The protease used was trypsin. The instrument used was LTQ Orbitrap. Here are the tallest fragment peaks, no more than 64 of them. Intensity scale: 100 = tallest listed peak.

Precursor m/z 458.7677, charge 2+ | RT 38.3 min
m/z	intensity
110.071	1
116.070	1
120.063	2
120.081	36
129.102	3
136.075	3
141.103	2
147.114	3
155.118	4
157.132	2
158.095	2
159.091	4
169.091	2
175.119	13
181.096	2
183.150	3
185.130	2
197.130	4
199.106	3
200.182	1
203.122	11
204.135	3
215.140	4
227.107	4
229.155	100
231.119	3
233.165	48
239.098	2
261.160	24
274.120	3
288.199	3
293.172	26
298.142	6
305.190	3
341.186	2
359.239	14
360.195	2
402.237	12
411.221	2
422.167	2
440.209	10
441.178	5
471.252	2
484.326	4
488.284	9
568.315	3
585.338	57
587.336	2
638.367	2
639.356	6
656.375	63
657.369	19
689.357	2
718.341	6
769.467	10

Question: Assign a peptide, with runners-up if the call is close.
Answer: FLAPEAIR
Estimated confidence: 99%
Runners-up: -

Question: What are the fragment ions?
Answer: 120.081 imm. F, 157.132 internal LA-CO, 158.095 y1-NH3, 175.119 y1, 185.130 internal LA, 233.165 a2, 261.160 b2, 293.172 y5^2+, 298.142 internal APE, 359.239 y3, 471.252 y4-NH3, 488.284 y4, 568.315 y5-NH3, 585.338 y5, 638.367 y6-H2O, 656.375 y6, 769.467 y7

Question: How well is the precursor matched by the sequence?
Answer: We calculate m/z 458.7662, so the error is +3.3 ppm.

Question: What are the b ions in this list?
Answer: b2.